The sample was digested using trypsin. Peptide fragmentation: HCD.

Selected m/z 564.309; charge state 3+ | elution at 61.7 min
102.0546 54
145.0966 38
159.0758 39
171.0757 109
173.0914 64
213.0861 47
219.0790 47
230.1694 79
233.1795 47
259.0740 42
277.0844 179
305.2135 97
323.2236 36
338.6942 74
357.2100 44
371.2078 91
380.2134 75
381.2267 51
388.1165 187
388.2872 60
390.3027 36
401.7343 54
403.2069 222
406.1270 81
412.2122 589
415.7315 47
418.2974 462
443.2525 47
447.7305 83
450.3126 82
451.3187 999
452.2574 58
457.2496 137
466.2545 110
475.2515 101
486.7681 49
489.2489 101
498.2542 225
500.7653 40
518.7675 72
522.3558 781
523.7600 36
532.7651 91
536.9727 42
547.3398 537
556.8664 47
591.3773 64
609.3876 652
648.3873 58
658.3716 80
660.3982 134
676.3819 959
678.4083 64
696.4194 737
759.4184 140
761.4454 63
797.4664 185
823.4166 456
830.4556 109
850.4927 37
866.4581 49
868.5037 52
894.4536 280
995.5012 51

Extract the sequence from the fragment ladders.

The precursor m/z of 564.309 at charge 3+ translates to a neutral mass of 1689.905 Da.

Reading the y ions from the C-terminus, with water plus a proton (19.018) as the start:
y1 451.3187: +432.3009 = K(+304.21)
y2 522.3558: +71.0371 = A
y3 609.3876: +87.0318 = S
y4 696.4194: +87.0318 = S
y5 797.4664: +101.0470 = T
y6 868.5037: +71.0373 = A
From the end of the y ladder to the whole peptide (MH+): 822.41 = a gap of unknown composition

b ladder as read from the N-terminus, with a proton (1.007) as the base:
b1 418.2974: +417.2901 = L/I with the terminal +304.21
b2 547.3398: +129.0424 = E
b3 676.3819: +129.0421 = E
b4 823.4166: +147.0347 = M(+15.99)
b5 894.4536: +71.0370 = A
b6 995.5012: +101.0476 = T

The peptide comes out as [TMTpro]-LEEM[Oxidation]ATSSAK[TMTpro], calculated mass 1689.910 Da. The ladders do not distinguish L from I.

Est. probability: 99%
Annotated peaks: 451.3187 = y1; 522.3558 = y2; 609.3876 = y3; 696.4194 = y4; 797.4664 = y5; 868.5037 = y6; 418.2974 = b1; 547.3398 = b2; 676.3819 = b3; 823.4166 = b4; 894.4536 = b5; 995.5012 = b6; 591.3773 = y3-18; 678.4083 = y4-18; 850.4927 = y6-18; 658.3716 = b3-18; 759.4184 = b4-64; 830.4556 = b5-64; 390.3027 = a1; 648.3873 = a3; 866.4581 = a5; 145.0966 = AT-28 internal; 159.0758 = SA internal; 173.0914 = AT internal; 219.0790 = M[Oxidation]A internal; 259.0740 = EM[Oxidation]-18 internal; 277.0844 = EM[Oxidation] internal; 388.1165 = EEM[Oxidation]-18 internal; 406.1270 = EEM[Oxidation] internal; 102.0546 = E immonium; 305.2135 = intact tag